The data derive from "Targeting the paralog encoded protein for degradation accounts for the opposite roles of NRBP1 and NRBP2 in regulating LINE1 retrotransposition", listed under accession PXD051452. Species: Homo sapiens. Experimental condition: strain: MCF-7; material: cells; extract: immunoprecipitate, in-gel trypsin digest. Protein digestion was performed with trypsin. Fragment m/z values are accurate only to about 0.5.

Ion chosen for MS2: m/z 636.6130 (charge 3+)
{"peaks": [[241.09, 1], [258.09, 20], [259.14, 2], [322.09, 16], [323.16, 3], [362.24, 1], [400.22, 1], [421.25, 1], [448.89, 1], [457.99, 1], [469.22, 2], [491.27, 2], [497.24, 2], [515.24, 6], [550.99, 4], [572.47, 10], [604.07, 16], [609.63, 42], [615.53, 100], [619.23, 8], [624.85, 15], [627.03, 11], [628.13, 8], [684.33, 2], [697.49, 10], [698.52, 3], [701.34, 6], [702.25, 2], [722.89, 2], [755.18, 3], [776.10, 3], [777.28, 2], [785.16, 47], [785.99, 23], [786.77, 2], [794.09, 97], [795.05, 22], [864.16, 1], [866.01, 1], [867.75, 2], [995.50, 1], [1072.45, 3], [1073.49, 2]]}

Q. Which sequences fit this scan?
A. QRDDGEGRGEVGSAGDM[+15.9949]R (high, 99%)

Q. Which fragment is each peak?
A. 322.09 = y2; 604.07 = y12²⁺; 697.49 = y14²⁺; 755.18 = y15²⁺; 515.24 = b4; 258.09 = b4²⁺; 572.47 = b5; 701.34 = b6; 550.99 = b10²⁺; 794.09 = b16²⁺; 684.33 = b6-NH3; 785.16 = b16-H2O²⁺; 702.25 = b6 M+1

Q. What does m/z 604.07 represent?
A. Ion y12²⁺ is the peak at m/z 604.07: the last 12 residues (GRGEVGSAGDMR), charge 2+.